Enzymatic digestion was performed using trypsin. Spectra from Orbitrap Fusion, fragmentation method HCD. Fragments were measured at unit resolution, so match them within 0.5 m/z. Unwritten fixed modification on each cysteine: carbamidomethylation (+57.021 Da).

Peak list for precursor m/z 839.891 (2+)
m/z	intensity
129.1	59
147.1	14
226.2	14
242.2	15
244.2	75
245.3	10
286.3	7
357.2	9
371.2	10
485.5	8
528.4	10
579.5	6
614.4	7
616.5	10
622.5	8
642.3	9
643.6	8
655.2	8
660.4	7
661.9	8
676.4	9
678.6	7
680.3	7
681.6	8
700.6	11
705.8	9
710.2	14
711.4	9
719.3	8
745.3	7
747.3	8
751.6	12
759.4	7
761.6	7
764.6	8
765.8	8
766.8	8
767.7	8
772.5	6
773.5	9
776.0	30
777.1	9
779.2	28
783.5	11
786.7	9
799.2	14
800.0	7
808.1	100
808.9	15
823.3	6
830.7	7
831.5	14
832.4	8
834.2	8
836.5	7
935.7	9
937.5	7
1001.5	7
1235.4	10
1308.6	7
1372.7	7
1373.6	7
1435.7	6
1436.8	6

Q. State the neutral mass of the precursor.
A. First m/z − 1.00728, then × 2: 1677.767 Da.

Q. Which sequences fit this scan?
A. LKENENM(ox)M(ox)EGNLPK
Confidence: 99%

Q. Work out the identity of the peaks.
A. 129.1 [y(1)-H2O], 147.1 [y(1)], 226.2 [y(2)-H2O], 242.2 [b(2)], 244.2 [y(2)], 357.2 [y(3)], 371.2 [b(3)], 485.5 [b(4)], 528.4 [y(5)], 614.4 [b(5)], 661.9 [b(11) 2+], 711.4 [b(6)-NH3], 719.3 [y(12) 2+], 783.5 [y(13) 2+], 1308.6 [y(11)], 1435.7 [b(12)], 1436.8 [b(12) isotope]